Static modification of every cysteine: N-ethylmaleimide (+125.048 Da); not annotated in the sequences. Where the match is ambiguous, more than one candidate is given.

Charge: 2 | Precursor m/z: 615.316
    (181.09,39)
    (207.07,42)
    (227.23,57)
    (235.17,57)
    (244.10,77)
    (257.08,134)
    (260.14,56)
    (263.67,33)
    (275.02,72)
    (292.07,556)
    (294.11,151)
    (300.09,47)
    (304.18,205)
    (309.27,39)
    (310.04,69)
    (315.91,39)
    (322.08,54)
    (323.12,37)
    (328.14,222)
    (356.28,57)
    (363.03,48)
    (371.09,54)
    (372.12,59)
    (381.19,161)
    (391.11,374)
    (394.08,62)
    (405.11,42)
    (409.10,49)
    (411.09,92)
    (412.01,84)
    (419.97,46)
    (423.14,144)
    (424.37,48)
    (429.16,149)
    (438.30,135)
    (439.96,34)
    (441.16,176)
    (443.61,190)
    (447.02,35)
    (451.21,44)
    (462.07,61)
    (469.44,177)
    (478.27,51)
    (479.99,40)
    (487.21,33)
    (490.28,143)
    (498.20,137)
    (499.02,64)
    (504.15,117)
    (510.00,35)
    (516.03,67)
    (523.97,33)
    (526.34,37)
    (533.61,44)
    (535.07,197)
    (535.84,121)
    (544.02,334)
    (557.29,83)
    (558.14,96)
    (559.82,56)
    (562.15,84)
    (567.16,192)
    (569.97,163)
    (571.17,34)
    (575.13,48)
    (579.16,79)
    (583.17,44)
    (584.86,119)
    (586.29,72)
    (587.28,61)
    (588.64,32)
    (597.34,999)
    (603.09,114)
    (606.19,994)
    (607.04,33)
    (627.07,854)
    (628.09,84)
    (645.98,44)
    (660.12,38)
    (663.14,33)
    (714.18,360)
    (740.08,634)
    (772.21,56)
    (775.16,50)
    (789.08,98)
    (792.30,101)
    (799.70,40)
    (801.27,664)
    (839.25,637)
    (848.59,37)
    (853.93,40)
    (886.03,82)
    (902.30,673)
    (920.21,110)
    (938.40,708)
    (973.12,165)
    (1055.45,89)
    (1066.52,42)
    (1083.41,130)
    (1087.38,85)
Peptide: YQVVLGEHER
Estimated confidence: 0.99
Calculated mass: 1228.6200 Da | Explained intensity: 42% | Cleavages seen: 9 of 9 | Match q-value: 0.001 | Species: Mus musculus | Observed mass: 1228.617 Da | Order taken from the database: none
Ions assigned:
m/z 275.02: b2-NH3
m/z 292.07: b2
m/z 304.18: y2
m/z 363.03: a3
m/z 391.11: b3
m/z 423.14: y3-H2O
m/z 441.16: y3
m/z 462.07: a4
m/z 490.28: b4
m/z 569.97: y4
m/z 571.17: y4 isotope
m/z 586.29: b5-NH3
m/z 603.09: b5
m/z 606.19: prec-H2O++
m/z 627.07: y5
m/z 628.09: y5 isotope
m/z 740.08: y6
m/z 772.21: b7-NH3
m/z 839.25: y7
m/z 938.40: y8
m/z 1055.45: b9
m/z 1066.52: y9

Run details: The peptides come from proteins digested with trypsin. Fragmentation by CID; spectra measured on Orbitrap Fusion Lumos. Fragment m/z values are accurate only to about 0.5.